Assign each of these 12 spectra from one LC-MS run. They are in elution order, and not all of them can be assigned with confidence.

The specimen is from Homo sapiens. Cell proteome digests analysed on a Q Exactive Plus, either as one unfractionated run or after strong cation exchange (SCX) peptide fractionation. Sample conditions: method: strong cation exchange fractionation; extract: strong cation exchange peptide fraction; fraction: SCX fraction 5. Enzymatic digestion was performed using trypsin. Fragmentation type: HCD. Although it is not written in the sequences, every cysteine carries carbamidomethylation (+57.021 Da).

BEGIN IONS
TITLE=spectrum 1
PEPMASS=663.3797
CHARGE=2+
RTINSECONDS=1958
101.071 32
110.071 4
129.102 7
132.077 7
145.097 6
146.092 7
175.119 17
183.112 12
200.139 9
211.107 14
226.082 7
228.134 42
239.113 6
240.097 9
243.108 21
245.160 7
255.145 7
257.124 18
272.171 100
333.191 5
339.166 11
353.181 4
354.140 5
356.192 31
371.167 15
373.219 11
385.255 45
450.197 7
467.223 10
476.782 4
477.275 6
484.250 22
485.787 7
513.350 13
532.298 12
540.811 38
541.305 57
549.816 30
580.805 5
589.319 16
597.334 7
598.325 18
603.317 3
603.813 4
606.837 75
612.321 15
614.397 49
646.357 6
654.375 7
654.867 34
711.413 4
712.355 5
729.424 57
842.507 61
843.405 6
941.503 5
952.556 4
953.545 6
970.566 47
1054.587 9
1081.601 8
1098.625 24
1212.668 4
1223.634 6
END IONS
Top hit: INQQLDTKLPR (prob. 99%)
Precursor error: -1.1 ppm
Protein match: Myosin-3 (MYH3, P11055)
Position in protein: 444-454
Peak assignments:
* 101.07 = immonium Q
* 175.12 = y1
* 200.14 = a2
* 211.11 = b2-NH3
* 228.13 = b2
* 243.11 = internal-NQ
* 255.15 = y2-NH3
* 257.12 = internal-QQ
* 272.17 = y2
* 339.17 = b3-NH3
* 356.19 = b3
* 371.17 = internal-NQQ
* 385.26 = y3
* 467.22 = b4-NH3
* 476.78 = y8-H2O 2+
* 477.28 = y8-NH3 2+
* 484.25 = b4
* 485.79 = y8 2+
* 513.35 = y4
* 540.81 = y9-H2O 2+
* 541.31 = y9-NH3 2+
* 549.82 = y9 2+
* 597.33 = b5
* 598.33 = y10-NH3 2+
* 606.84 = y10 2+
* 614.40 = y5
* 654.38 = p-H2O 2+
* 654.87 = p-NH3 2+
* 711.41 = y6-H2O
* 712.36 = b6
* 729.42 = y6
* 842.51 = y7
* 941.50 = b8
* 952.56 = y8-H2O
* 953.55 = y8-NH3
* 970.57 = y8
* 1054.59 = b9
* 1081.60 = y9-NH3
* 1098.63 = y9
* 1212.67 = y10

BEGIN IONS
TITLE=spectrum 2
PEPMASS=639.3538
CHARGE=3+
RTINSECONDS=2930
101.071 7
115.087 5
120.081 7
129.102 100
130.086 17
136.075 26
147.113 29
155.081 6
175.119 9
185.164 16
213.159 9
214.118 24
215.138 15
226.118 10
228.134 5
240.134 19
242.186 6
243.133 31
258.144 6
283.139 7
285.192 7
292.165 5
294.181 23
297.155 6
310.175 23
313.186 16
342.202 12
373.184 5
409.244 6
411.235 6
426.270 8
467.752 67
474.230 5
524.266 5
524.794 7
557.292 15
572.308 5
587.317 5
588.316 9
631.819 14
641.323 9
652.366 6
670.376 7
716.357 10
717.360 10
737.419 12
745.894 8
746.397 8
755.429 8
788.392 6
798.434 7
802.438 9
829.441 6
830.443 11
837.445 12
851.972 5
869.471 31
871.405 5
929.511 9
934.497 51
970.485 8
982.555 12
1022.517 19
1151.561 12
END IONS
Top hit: GGVVLKEDALPGQKTEFK (prob. 99%)
Precursor error: -1.0 ppm
Protein match: Basigin (BSG, P35613)
Position in protein: 174-191
Peak assignments:
* 101.07 = immonium Q
* 120.08 = immonium F
* 129.10 = y1-H2O
* 130.09 = y1-NH3
* 147.11 = y1
* 214.12 = b3
* 283.14 = internal-PGQ
* 285.19 = a4
* 294.18 = y2
* 313.19 = b4
* 411.24 = internal-PGQK
* 426.27 = b5
* 467.75 = y8 2+
* 524.27 = y4
* 641.32 = internal-PGQKTE
* 652.37 = y5
* 745.89 = y13 2+
* 746.40 = y13 2+ iso1
* 798.43 = b8
* 802.44 = y14 2+
* 837.45 = y7
* 851.97 = y15 2+
* 869.47 = b9
* 934.50 = y8
* 982.56 = b10

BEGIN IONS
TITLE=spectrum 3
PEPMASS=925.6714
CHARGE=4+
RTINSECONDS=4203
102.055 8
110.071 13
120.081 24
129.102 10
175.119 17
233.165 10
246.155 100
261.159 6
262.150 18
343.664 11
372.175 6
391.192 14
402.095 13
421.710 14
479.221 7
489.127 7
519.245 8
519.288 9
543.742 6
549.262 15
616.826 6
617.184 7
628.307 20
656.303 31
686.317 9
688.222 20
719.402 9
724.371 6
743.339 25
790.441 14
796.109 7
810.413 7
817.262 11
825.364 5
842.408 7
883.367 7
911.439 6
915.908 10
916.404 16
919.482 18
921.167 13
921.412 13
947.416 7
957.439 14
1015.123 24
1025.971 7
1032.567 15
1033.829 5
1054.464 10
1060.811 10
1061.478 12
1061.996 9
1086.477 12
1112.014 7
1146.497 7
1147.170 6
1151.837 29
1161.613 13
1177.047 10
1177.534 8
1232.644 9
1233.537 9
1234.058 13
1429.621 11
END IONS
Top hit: FLEEHPGGEEVLREQAGGDATENFEDVGHSTDAR isolated at M+1 (prob. 80%); alternatively FLEEHPGGEEVLREQAGGDATEN(+0.98)FEDVGHSTDAR (prob. 10%)
A deamidated peptide is hard to tell from a heavier isotope of the unmodified one.
Protein match: Cytochrome b5 (CYB5A, P00167)
Position in protein: 40-73
Peak assignments (first sequence):
* 102.06 = immonium E
* 110.07 = immonium H
* 120.08 = immonium F
* 175.12 = y1
* 233.17 = a2
* 246.16 = y2
* 261.16 = b2
* 343.66 = y6 2+
* 372.18 = y7 2+
* 421.71 = y8 2+
* 479.22 = y9 2+
* 519.25 = b4
* 543.74 = y10 2+
* 549.26 = y5
* 628.31 = a5
* 656.30 = b5
* 686.32 = y6
* 743.34 = y7
* 842.41 = y8
* 911.44 = b16 2+
* 921.17 = p-NH3 4+
* 921.41 = p-NH3 4+ iso1
* 957.44 = y9
* 1015.12 = y29 3+
* 1025.97 = b19 2+
* 1060.81 = y30 3+
* 1086.48 = y10
* 1112.01 = b21 2+
* 1151.84 = b32 3+
* 1233.54 = y11

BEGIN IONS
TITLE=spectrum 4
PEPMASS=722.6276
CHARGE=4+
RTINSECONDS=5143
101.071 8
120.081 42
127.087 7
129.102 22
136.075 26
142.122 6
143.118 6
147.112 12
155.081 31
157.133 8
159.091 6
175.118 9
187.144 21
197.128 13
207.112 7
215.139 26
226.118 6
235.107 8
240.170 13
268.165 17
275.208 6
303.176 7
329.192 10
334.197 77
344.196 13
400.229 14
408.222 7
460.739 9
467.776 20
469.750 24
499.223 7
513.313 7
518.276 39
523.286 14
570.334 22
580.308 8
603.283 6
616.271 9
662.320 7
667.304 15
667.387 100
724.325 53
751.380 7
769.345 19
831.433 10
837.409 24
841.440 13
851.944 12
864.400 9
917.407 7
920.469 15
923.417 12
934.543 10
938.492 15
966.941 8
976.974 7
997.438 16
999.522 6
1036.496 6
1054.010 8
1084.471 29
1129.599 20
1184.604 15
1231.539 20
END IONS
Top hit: GPTGPIGPPGPAGQPGDKGEGGAPGLPGIAGPR isolated at M+1 (prob. 90%)
Protein match: Collagen alpha-1(III) chain (COL3A1, P02461)
Position in protein: 762-794
Peak assignments:
* 101.07 = immonium Q
* 127.09 = a2
* 155.08 = b2
* 175.12 = y1
* 226.12 = internal-GPA
* 268.17 = internal-GPI
* 329.19 = y3
* 334.20 = y7 2+
* 400.23 = y4
* 467.78 = y10 2+
* 513.31 = y5
* 523.29 = b6
* 570.33 = y6
* 580.31 = b7
* 667.39 = y7
* 831.43 = b10
* 851.94 = y19 2+
* 934.54 = y10
* 976.97 = b23 2+
* 999.52 = b12
* 1054.01 = b25 2+
* 1184.60 = b14

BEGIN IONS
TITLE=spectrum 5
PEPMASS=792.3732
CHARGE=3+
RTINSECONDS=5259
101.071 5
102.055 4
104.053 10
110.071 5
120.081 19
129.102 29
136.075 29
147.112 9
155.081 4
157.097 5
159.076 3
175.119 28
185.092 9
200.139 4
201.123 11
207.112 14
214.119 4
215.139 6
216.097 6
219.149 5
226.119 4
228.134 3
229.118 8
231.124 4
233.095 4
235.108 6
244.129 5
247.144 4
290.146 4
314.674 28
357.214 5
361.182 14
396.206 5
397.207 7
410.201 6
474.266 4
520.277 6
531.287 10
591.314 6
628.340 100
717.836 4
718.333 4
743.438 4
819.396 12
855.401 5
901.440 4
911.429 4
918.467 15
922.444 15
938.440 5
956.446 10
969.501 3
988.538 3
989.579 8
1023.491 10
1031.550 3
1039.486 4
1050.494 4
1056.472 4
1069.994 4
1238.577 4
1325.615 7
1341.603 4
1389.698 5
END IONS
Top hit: KDLYANNVMSGGTTMYPGIADR isolated at M+1 (prob. 90%)
Protein match: Actin, alpha skeletal muscle (ACTA1, P68133)
Position in protein: 293-314
Peak assignments:
* 104.05 = immonium M
* 136.08 = immonium Y
* 155.08 = internal-PG
* 159.08 = internal-GT
* 175.12 = y1
* 201.12 = internal-DL-CO
* 207.11 = internal-YA-CO
* 214.12 = internal-NV
* 216.10 = internal-GGT
* 226.12 = b2-H2O
* 229.12 = internal-DL
* 233.10 = internal-TM
* 235.11 = internal-YA
* 244.13 = b2
* 290.15 = y2
* 314.67 = y6 2+
* 357.21 = b3
* 361.18 = y3
* 396.21 = y7 2+
* 410.20 = b7 2+
* 474.27 = y4
* 520.28 = b4
* 531.29 = y5
* 591.31 = b5
* 628.34 = y6
* 717.84 = b14-H2O 2+
* 718.33 = b14-NH3 2+
* 819.40 = b7
* 901.44 = b8-NH3
* 918.47 = b8
* 922.44 = y8
* 1023.49 = y9
* 1238.58 = y12
* 1325.62 = y13

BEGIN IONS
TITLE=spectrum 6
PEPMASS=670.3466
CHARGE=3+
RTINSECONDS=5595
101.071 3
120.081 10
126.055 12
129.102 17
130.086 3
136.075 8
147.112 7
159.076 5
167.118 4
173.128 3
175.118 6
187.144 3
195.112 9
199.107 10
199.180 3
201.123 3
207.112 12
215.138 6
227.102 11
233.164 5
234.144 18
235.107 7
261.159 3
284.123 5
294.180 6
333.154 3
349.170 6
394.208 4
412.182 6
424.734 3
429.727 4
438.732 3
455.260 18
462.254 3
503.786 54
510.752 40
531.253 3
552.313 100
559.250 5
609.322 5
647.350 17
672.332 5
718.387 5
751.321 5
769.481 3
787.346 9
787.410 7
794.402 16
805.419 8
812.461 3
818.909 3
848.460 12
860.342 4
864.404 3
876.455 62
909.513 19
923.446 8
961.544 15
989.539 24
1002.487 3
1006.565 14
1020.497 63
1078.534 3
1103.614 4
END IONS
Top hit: YRVLN(+0.98)ASAIPEGQFIDSK (prob. 99%)
Precursor error: -4.3 ppm
Protein match: Myosin-3 (MYH3, P11055)
Position in protein: 723-740
Peak assignments:
* 101.07 = immonium Q
* 120.08 = immonium F
* 129.10 = y1-H2O
* 130.09 = y1-NH3
* 136.08 = immonium Y
* 147.11 = y1
* 159.08 = internal-AS
* 199.11 = internal-PE-CO
* 227.10 = internal-PE
* 233.16 = internal-FI-CO
* 234.14 = y2
* 261.16 = internal-FI
* 284.12 = internal-PEG
* 333.15 = internal-GQF
* 349.17 = y3
* 394.21 = b7-H2O 2+
* 412.18 = internal-PEGQ
* 429.73 = b8-H2O 2+
* 438.73 = b8 2+
* 462.25 = y4
* 510.75 = y9 2+
* 559.25 = internal-PEGQF
* 609.32 = y5
* 647.35 = b5
* 672.33 = internal-PEGQFI
* 718.39 = b6
* 787.41 = b7-H2O
* 794.40 = y7
* 805.42 = b7
* 848.46 = a8
* 876.46 = b8
* 923.45 = y8
* 961.54 = a9
* 989.54 = b9
* 1002.49 = y9-H2O
* 1020.50 = y9

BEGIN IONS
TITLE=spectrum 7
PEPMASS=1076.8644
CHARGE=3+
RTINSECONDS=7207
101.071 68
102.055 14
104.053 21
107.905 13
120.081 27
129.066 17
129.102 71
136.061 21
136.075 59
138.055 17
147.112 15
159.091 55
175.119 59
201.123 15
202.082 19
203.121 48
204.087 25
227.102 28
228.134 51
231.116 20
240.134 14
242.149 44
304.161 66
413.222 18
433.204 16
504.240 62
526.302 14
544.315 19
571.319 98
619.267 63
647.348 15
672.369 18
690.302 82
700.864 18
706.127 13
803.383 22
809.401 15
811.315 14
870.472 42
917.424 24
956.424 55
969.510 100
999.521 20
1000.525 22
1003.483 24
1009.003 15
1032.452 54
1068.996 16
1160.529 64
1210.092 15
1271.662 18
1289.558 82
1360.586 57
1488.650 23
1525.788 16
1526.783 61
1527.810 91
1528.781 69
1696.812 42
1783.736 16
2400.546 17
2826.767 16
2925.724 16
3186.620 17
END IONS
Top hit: MVSLLQEKNDLQLQVQAEQDNLADAEER isolated at M+1 (prob. 85%)
Protein match: Myosin-7 (MYH7, P12883)
Position in protein: 877-904
Peak assignments:
* 101.07 = immonium Q
* 102.06 = immonium E
* 104.05 = immonium M
* 175.12 = y1
* 203.12 = a2
* 231.12 = b2
* 304.16 = y2
* 413.22 = b4-H2O
* 433.20 = y3
* 504.24 = y4
* 526.30 = b5-H2O
* 544.32 = b5
* 619.27 = y5
* 672.37 = b6
* 690.30 = y6
* 803.38 = y7
* 870.47 = b15 2+
* 917.42 = y8
* 1032.45 = y9
* 1160.53 = y10
* 1271.66 = b11
* 1289.56 = y11
* 1360.59 = y12
* 1488.65 = y13

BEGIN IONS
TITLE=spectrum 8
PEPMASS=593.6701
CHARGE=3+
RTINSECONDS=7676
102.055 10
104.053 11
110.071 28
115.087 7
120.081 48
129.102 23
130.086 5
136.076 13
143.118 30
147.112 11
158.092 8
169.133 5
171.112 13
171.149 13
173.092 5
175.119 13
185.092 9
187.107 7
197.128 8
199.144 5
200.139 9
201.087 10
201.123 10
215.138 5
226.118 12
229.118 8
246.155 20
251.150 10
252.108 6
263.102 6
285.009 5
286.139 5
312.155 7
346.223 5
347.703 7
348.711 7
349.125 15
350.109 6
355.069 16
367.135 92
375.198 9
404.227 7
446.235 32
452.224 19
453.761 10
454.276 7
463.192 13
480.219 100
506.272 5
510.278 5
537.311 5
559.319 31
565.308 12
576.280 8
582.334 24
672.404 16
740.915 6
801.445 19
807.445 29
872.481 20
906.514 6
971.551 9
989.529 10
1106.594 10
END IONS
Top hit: (+43.01)-AALRQPQVAELLAEAR (prob. 99%)
Precursor error: +4.8 ppm
Protein match: Galactokinase (GALK1, P51570)
Position in protein: 2-17
Peak assignments:
* 102.06 = immonium E
* 158.09 = a2
* 175.12 = y1
* 246.16 = y2
* 375.20 = y3
* 446.24 = y4
* 559.32 = y5
* 672.40 = y6
* 740.92 = y13 2+
* 801.45 = y7
* 872.48 = y8
* 971.55 = y9

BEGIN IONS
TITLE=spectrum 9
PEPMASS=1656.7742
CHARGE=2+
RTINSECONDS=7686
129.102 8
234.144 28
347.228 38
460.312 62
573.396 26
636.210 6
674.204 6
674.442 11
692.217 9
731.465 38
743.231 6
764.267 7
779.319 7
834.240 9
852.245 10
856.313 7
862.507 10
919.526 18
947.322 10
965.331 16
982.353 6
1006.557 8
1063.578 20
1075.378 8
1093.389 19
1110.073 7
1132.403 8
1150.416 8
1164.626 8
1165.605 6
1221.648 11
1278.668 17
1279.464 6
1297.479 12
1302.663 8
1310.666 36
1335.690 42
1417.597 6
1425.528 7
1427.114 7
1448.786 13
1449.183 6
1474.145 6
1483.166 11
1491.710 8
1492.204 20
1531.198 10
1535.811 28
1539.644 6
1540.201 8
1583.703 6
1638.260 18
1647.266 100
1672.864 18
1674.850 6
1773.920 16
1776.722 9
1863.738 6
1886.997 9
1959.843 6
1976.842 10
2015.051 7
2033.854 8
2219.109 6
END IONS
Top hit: EAESCDCLQGFQLTHSLGGGTGSGMGTLLISK isolated at M+1 (prob. 90%)
Peak assignments:
* 129.10 = y1-H2O
* 234.14 = y2
* 347.23 = y3
* 460.31 = y4
* 573.40 = y5
* 674.20 = b6-H2O
* 674.44 = y6
* 692.22 = b6
* 731.47 = y7
* 834.24 = b7-H2O
* 852.25 = b7
* 862.51 = y8
* 919.53 = y9
* 947.32 = b8-H2O
* 965.33 = b8
* 1006.56 = y10
* 1063.58 = y11
* 1075.38 = b9-H2O
* 1093.39 = b9
* 1110.07 = y23 2+
* 1132.40 = b10-H2O
* 1150.42 = b10
* 1164.63 = y12
* 1221.65 = y13
* 1278.67 = y14
* 1279.46 = b11-H2O
* 1297.48 = b11
* 1310.67 = y26 2+
* 1335.69 = y15
* 1417.60 = b28-H2O 2+
* 1425.53 = b12
* 1448.79 = y16
* 1474.15 = b29-H2O 2+
* 1483.17 = b29 2+
* 1491.71 = y29 2+
* 1492.20 = y29 2+ iso1
* 1531.20 = b30-NH3 2+
* 1535.81 = y17
* 1647.27 = p-H2O 2+
* 1672.86 = y18
* 1773.92 = y19
* 1776.72 = b15
* 1887.00 = y20
* 1976.84 = b17
* 2015.05 = y21
* 2033.85 = b18

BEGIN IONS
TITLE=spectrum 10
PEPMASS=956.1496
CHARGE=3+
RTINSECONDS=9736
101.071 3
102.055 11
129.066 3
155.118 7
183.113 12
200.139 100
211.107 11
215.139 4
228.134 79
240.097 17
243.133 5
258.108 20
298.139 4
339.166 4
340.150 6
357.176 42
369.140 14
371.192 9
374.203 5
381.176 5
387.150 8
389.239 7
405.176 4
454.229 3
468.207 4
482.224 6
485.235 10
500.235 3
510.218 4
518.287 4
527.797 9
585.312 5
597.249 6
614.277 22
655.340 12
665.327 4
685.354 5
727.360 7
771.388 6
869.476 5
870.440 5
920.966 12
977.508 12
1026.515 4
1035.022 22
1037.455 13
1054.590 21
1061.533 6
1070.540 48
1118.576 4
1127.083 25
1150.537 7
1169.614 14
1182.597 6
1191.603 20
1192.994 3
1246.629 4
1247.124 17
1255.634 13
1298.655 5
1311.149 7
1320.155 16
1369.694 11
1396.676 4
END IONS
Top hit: NLEQEIADLTEQIAEN(+0.98)GKTIHELEK (prob. 99%)
Precursor error: +0.9 ppm
Protein match: Myosin-3 (MYH3, P11055)
Position in protein: 1505-1529
Peak assignments:
* 101.07 = immonium Q
* 102.06 = immonium E
* 200.14 = a2
* 211.11 = b2-NH3
* 215.14 = internal-LT
* 228.13 = b2
* 240.10 = internal-EQ-H2O
* 243.13 = internal-LE
* 258.11 = internal-EQ
* 339.17 = b3-H2O
* 340.15 = b3-NH3
* 357.18 = b3
* 369.14 = internal-EQE-H2O
* 371.19 = internal-LEQ
* 387.15 = internal-EQE
* 389.24 = y3
* 468.21 = b4-NH3
* 485.24 = b4
* 500.24 = internal-LEQE
* 527.80 = y9 2+
* 585.31 = y10 2+
* 597.25 = b5-NH3
* 614.28 = b5
* 655.34 = y5
* 685.35 = y12 2+
* 727.36 = b6
* 869.48 = y7
* 870.44 = y15 2+
* 920.97 = y16 2+
* 977.51 = y17 2+
* 1026.52 = b9
* 1035.02 = y18 2+
* 1054.59 = y9
* 1061.53 = y19-H2O 2+
* 1070.54 = y19 2+
* 1118.58 = y20-NH3 2+
* 1127.08 = y20 2+
* 1169.61 = y10
* 1182.60 = y21-H2O 2+
* 1191.60 = y21 2+
* 1246.63 = y22-H2O 2+
* 1247.12 = y22-NH3 2+
* 1255.63 = y22 2+
* 1298.66 = y11
* 1311.15 = y23-H2O 2+
* 1320.16 = y23 2+
* 1369.69 = y12

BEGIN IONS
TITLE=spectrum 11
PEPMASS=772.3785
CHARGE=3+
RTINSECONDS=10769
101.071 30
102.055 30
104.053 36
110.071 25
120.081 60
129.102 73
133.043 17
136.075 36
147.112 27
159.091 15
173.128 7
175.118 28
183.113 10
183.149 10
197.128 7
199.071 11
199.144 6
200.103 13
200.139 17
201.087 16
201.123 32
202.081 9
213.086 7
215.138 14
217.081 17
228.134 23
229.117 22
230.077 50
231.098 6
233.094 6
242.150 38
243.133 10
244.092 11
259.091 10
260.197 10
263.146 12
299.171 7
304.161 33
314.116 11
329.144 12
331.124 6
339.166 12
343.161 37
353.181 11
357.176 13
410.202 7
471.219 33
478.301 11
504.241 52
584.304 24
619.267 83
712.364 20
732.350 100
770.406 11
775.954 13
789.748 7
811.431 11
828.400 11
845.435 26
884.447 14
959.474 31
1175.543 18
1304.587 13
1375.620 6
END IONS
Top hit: NDLQLQVQAESENLLDAEER isolated at M+1 (prob. 90%)
Protein match: Myosin-3 (MYH3, P11055)
Position in protein: 886-905
Peak assignments:
* 101.07 = immonium Q
* 102.06 = immonium E
* 175.12 = y1
* 199.07 = internal-ES-H2O
* 200.10 = internal-QA
* 200.14 = internal-QV-CO
* 201.09 = internal-AE
* 201.12 = internal-DL-CO
* 202.08 = a2
* 217.08 = internal-ES
* 228.13 = internal-QV
* 229.12 = internal-DL
* 230.08 = b2
* 231.10 = internal-EE-CO
* 242.15 = internal-LQ
* 244.09 = internal-EN
* 259.09 = internal-EE
* 299.17 = internal-VQA
* 304.16 = y2
* 329.14 = internal-QAE
* 331.12 = internal-SEN
* 343.16 = b3
* 357.18 = internal-DLQ
* 471.22 = b4
* 504.24 = y4
* 584.30 = b5
* 619.27 = y5
* 712.36 = b6
* 732.35 = y6
* 811.43 = b7
* 828.40 = y7-NH3
* 845.44 = y7
* 959.47 = y8
* 1175.54 = y10
* 1304.59 = y11
* 1375.62 = y12

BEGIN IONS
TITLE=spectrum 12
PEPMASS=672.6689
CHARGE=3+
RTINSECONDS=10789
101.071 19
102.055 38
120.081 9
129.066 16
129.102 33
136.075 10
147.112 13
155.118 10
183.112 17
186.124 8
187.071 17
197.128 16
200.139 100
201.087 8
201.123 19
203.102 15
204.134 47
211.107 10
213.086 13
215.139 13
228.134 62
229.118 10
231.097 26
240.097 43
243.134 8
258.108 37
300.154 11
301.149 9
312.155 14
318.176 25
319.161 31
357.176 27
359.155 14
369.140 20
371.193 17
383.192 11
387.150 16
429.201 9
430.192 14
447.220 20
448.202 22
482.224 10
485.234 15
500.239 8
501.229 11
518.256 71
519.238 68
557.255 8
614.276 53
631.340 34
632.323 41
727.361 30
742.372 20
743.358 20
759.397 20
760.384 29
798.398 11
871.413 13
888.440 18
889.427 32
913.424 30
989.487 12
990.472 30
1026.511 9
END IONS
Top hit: NLEQEIADLTEQIAENGK isolated at M+1 (prob. 80%); alternatively NLEQEIADLTEQIAEN(+0.98)GK (prob. 5%)
Protein match: Myosin-3 (MYH3, P11055)
Position in protein: 1505-1522
Peak assignments (first sequence):
* 101.07 = immonium Q
* 102.06 = immonium E
* 129.10 = y1-H2O
* 147.11 = y1
* 186.12 = y2-H2O
* 187.07 = internal-AD
* 197.13 = internal-LT-H2O
* 200.14 = a2
* 201.09 = internal-AE
* 201.12 = internal-DL-CO
* 203.10 = internal-TE-CO
* 204.13 = y2
* 211.11 = b2-NH3
* 213.09 = internal-TE-H2O
* 215.14 = internal-LT
* 228.13 = b2
* 229.12 = internal-DL
* 231.10 = internal-TE
* 240.10 = internal-EQ-H2O
* 243.13 = internal-LE
* 258.11 = internal-EQ
* 300.15 = internal-IAD
* 301.15 = y3-NH3
* 318.18 = y3
* 357.18 = b3
* 359.16 = internal-TEQ
* 369.14 = internal-EQE-H2O
* 371.19 = y7-H2O 2+
* 387.15 = internal-EQE
* 430.19 = y4-NH3
* 447.22 = y4
* 485.23 = b4
* 501.23 = y5-NH3
* 518.26 = y5
* 614.28 = b5
* 631.34 = y6
* 727.36 = b6
* 742.37 = y7-NH3
* 759.40 = y7
* 798.40 = b7
* 871.41 = y8-NH3
* 888.44 = y8
* 913.42 = b8
* 989.49 = y9
* 1026.51 = b9